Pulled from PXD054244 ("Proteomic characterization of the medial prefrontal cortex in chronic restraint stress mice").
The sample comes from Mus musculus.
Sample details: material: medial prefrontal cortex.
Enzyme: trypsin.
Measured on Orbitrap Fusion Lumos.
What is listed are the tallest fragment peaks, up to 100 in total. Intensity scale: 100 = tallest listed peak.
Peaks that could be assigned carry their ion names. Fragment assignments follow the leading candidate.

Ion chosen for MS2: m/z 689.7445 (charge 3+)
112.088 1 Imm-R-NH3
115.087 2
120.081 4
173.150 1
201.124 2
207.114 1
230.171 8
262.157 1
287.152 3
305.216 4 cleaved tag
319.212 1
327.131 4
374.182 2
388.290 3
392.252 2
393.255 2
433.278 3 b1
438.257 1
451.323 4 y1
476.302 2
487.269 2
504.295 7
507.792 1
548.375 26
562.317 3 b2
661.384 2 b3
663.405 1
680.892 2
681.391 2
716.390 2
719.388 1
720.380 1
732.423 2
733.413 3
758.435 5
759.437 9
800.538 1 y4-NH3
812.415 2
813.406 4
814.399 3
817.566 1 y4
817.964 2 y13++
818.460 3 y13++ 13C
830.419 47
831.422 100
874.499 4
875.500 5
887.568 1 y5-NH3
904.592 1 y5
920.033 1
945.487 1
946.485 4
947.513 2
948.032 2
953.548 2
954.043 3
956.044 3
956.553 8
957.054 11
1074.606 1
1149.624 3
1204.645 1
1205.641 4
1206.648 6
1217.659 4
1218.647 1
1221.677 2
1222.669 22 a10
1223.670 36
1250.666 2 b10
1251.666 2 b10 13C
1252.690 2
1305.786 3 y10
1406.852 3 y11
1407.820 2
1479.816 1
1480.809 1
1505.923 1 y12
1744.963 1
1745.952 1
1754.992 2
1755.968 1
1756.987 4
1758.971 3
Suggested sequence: (tmtpro)-QEVTGSSAVSPIRK(tmtpro) (prob. 0.90)
Mods: a TMTpro tag on the N-terminus and a TMTpro tag on K14
Chemical formula: C77[13C]14H157N21[15N]4O28
Calculated mass: 2066.1981 Da
Error: +6.6 ppm
Explained intensity: 13%
Bonds covered: 7 of 13
Protein's organism: Mus musculus
Measured neutral mass: 2066.212 Da
Residues whose order the peaks leave open: G5-V9, P11-R13